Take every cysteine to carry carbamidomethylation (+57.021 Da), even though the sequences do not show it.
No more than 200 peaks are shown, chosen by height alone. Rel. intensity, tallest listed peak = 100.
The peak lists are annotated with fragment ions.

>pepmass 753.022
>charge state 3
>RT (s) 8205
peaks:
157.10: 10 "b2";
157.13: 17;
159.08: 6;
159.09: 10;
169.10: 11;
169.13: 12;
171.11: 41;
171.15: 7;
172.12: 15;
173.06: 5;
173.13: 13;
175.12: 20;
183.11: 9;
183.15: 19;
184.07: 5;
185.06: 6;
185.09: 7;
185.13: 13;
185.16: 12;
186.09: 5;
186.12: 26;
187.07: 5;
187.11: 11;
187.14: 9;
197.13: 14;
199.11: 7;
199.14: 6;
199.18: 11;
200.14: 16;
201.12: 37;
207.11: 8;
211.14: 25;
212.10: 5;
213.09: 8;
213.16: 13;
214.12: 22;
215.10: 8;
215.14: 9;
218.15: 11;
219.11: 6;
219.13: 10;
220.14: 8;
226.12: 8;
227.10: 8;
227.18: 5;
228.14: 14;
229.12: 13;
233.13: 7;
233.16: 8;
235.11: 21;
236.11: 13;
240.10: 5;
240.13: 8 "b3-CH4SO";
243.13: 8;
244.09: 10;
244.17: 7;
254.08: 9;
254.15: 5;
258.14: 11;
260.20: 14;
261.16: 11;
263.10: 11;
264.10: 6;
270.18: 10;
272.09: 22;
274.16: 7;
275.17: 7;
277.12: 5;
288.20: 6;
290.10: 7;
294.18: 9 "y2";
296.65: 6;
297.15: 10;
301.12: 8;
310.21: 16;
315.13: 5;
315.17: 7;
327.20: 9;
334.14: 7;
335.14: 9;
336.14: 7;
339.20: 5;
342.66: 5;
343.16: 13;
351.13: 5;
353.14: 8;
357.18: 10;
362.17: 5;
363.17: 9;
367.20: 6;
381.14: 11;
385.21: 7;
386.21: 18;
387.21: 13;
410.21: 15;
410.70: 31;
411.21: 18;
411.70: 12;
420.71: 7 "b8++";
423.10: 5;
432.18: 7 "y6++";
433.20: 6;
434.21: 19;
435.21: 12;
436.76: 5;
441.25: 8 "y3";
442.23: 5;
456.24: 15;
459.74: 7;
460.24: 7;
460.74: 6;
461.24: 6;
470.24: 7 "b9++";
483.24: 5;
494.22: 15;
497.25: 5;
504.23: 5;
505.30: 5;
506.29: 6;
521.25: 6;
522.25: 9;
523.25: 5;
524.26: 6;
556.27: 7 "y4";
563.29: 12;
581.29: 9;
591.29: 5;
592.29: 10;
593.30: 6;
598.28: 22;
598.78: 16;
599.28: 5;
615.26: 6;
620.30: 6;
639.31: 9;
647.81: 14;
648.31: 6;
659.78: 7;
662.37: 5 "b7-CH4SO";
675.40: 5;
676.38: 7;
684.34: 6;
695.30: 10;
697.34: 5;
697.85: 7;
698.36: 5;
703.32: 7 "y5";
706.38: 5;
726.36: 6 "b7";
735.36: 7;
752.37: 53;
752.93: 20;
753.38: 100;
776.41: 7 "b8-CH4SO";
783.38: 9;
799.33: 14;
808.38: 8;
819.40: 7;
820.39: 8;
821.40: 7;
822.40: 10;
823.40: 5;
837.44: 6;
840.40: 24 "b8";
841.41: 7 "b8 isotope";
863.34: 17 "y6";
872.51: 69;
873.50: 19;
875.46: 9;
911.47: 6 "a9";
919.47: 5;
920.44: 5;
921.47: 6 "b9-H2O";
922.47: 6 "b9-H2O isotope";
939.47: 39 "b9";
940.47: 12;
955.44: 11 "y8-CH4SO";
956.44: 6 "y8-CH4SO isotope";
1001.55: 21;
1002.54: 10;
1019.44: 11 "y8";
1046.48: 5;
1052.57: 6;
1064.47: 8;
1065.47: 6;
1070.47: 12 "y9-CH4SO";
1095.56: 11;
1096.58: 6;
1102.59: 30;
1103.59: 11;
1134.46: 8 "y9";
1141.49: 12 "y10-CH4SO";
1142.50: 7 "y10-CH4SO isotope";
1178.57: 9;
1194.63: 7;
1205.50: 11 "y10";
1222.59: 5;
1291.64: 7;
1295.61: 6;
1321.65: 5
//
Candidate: GVM[Oxidation]LTHANVIADGVCM[Oxidation]DFFK (good, 90%)
PTMs: oxidation on M3 and oxidation on M16
Chemical formula: C98H153N25O30S3
Calculated monoisotopic mass: 2256.0377 Da
Intensity explained: 12%
Organism: Caenorhabditis elegans
Measured neutral mass: 2256.044 Da
Residues whose order the peaks leave open: G1-V2, M3-A7, G13-V14, F19-K20

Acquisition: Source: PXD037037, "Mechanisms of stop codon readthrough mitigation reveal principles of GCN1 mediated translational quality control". Species listed for the study: Caenorhabditis elegans and Homo sapiens. Worm lysates were used for GFP-Trap or UV-crosslinked biotinylated-probe mRNA pull-down. Bound proteins were digested on-bead with the iST kit (trypsin) and measured label-free on a Q Exactive HF. Peptides were produced with trypsin as the protease. MS2 spectra: HCD, acquired on Q Exactive HF.